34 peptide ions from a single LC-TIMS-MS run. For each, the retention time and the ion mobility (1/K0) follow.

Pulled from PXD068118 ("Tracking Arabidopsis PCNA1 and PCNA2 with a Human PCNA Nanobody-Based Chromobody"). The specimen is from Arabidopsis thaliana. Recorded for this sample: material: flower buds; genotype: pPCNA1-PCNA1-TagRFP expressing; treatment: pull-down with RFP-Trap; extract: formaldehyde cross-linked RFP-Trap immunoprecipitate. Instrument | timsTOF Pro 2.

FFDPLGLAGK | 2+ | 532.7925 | 66.0 min | 0.851
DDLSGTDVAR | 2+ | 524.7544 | 15.5 min | 0.844
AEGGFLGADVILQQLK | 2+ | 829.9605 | 74.5 min | 1.028
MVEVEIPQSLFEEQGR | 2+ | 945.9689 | 67.9 min | 1.124
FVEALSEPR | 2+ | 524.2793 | 27.4 min | 0.863
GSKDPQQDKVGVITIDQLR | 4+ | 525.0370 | 39.6 min | 0.760
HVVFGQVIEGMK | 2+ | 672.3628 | 44.2 min | 0.964
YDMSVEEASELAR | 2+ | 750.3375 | 40.4 min | 1.003
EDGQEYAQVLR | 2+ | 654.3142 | 27.4 min | 0.912
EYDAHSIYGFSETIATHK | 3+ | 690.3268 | 44.6 min | 0.927
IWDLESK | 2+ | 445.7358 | 33.4 min | 0.808
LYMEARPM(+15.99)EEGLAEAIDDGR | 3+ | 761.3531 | 45.6 min | 0.891
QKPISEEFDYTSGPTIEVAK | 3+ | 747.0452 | 45.6 min | 0.870
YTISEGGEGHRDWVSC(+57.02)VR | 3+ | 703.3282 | 27.3 min | 0.880
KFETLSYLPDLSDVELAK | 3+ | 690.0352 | 69.6 min | 0.896
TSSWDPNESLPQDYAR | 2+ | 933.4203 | 38.1 min | 1.083
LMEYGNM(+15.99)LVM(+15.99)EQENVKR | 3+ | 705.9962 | 32.9 min | 0.915
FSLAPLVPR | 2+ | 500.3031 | 61.6 min | 0.835
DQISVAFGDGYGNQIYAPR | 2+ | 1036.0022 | 55.8 min | 1.164
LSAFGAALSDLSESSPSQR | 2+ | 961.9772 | 61.3 min | 1.129
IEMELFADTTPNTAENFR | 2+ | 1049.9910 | 64.7 min | 1.182
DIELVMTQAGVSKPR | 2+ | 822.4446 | 43.2 min | 1.119
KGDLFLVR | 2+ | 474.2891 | 34.9 min | 0.830
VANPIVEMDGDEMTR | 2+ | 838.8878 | 45.7 min | 1.035
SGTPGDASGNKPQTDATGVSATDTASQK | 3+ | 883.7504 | 13.1 min | 0.954
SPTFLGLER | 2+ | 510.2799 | 44.2 min | 0.836
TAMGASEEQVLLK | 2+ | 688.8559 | 36.0 min | 0.982
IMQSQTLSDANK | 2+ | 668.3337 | 15.5 min | 0.946
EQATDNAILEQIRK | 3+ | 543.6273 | 35.7 min | 0.821
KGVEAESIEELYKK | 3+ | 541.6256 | 29.8 min | 0.830
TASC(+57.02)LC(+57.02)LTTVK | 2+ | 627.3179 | 31.1 min | 0.897
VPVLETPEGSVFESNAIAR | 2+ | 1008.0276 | 60.6 min | 1.161
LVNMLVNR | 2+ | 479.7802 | 34.9 min | 0.815
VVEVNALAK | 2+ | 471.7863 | 24.9 min | 0.820